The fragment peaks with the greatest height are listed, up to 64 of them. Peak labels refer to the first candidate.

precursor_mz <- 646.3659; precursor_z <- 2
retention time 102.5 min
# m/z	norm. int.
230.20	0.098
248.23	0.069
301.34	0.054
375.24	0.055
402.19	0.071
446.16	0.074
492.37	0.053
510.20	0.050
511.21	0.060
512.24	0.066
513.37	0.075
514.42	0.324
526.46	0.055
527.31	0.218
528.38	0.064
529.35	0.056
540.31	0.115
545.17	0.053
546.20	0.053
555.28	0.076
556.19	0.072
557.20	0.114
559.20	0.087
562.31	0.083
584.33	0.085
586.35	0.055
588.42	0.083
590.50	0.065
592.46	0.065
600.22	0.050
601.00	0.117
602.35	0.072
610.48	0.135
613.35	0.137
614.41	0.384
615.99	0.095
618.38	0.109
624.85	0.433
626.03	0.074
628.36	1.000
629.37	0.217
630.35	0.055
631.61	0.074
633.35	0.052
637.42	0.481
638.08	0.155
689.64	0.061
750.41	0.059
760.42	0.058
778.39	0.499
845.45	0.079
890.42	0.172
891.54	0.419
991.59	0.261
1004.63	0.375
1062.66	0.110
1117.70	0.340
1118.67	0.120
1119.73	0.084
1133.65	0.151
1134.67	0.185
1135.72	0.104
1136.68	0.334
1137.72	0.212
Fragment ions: 514.42: y4, 890.42: y7, 991.59: y8, 301.34: b1, 402.19: b2, 562.31: b3, 778.39: b5, 891.54: b6, 1004.63: b7, 1117.70: b8, 760.42: b5-H2O, 750.41: a5, 637.42: precursor-H2O 2+, 1118.67: b8 13C
Proposed peptide: [TMT6plex]-ATC[Carbamidomethyl]SEIILR - very strong, 99%
Chemical formula: C52[13C]4H99N14[15N]O17S; Precursor error: +0.3 ppm; Share of listed intensity explained: 34%; Organism: Mus musculus; Measured neutral mass: 1290.717 Da

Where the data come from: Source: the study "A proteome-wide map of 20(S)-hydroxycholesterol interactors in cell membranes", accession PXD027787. Organism of origin: Mus musculus. Recorded for this sample: strain: NIH3T3; material: cell lysate; extract: biotinylated 20(S)-hydroxycholesterol probe pulldown; method: TMT10plex labelling, real-time search. Digest: trypsin. The data were collected using CID fragmentation. Expect fragment mass errors of up to 0.5 m/z.